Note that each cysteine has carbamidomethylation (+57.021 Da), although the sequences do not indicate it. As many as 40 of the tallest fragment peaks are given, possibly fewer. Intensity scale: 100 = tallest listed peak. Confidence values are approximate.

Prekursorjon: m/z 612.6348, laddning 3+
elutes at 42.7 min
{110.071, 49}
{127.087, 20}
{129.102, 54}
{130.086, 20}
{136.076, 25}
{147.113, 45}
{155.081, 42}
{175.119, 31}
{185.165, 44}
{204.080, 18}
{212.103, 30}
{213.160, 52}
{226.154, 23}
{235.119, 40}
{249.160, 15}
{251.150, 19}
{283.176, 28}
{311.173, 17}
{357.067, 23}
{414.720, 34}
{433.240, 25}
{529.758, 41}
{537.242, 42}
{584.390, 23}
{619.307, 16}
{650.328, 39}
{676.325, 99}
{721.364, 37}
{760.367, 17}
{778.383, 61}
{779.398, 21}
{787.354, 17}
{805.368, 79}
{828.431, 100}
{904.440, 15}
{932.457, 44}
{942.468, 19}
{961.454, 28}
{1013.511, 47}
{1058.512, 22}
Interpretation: HPSSQLAGPGVEGGEGTQK
Reliability: confident
Calculated monoisotopic mass: 1834.8810 Da | Precursor error: +0.9 ppm | Explained intensity: 67% | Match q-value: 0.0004 | Protein: Proline-rich transmembrane protein 2 (PRRT2, Q7Z6L0) | Residues: 246-264 | Species: Homo sapiens | Neutral mass: 1834.883 Da | Order not shown by the fragments: H1-P2, S3-Q5, G14-E15, G16-Q18
Ion assignments: 147.113 y1, 433.240 y4, 619.307 y6, 676.325 y7, 805.368 y8, 904.440 y9, 961.454 y10, 1058.512 y11, 529.758 y11^2+, 235.119 b2, 537.242 b5, 650.328 b6, 721.364 b7, 778.383 b8, 932.457 b10, 129.102 y1-H2O, 130.086 y1-NH3, 787.354 y8-H2O, 760.367 b8-H2O, 1013.511 b11-H2O, 127.087 internal GP-CO, 155.081 internal GP, 212.103 internal GPG, 311.173 internal GPGV, 110.071 Imm-H

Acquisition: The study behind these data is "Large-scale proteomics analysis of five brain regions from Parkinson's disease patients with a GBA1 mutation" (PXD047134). The sample was taken from Homo sapiens. Sample details: material: brain tissue; clinical group: idiopathic Parkinson's disease. The protease here was trypsin. MS/MS on Q Exactive HF, fragmentation by HCD.